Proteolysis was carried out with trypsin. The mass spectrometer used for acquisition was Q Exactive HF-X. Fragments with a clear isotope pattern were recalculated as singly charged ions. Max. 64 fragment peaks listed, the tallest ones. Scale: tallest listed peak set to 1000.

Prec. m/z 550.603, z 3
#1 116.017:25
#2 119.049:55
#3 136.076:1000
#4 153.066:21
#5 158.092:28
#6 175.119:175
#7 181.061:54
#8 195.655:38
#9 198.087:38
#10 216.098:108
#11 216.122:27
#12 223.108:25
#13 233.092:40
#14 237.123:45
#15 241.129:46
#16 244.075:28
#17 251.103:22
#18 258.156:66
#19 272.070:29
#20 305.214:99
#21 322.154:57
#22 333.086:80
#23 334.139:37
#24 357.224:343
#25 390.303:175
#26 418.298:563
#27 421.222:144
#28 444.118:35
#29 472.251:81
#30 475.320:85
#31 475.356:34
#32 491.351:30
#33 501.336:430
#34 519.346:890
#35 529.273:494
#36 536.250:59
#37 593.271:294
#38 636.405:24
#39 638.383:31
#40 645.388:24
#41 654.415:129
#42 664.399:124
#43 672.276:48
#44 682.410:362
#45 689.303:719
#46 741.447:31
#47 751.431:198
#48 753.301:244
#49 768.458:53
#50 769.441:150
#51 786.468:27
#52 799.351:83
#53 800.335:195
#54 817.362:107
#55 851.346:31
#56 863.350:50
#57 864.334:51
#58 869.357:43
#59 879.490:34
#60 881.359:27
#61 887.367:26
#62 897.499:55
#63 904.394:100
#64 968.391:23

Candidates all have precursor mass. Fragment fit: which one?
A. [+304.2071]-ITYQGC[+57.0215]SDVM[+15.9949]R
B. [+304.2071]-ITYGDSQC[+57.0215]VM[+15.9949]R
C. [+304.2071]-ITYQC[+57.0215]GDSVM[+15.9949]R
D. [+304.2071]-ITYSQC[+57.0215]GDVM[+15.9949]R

D. The counts of b and y ions that match are 8 for A, 7 for B, 7 for C and 13 for D.

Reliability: secure
Identified fragments: 136.076 Imm-Y | 153.066 y2-NH3²⁺ | 158.092 y1-NH3 | 175.119 y1 | 198.087 int. SQ-H2O | 216.098 int. SQ | 223.108 int. YS-CO | 233.092 int. YS-H2O | 251.103 int. YS | 258.156 y2-CH4SO | 305.214 cleaved tag | 322.154 y2 | 333.086 int. C[+57.0215]GD | 357.224 y3-CH4SO | 390.303 a1 | 418.298 b1 | 421.222 y3 | 472.251 y4-CH4SO | 491.351 a2 | 501.336 b2-H2O | 519.346 b2 | 529.273 y5-CH4SO | 536.250 y4 | 593.271 y5 | 654.415 a3 | 664.399 b3-H2O | 682.410 b3 | 689.303 y6-CH4SO | 741.447 a4 | 751.431 b4-H2O | 753.301 y6 | 769.441 b4 | 817.362 y7-CH4SO | 863.350 y7-H2O | 864.334 y7-NH3 | 879.490 b5-H2O | 881.359 y7 | 897.499 b5 | 904.394 y8-CH4SO | 968.391 y8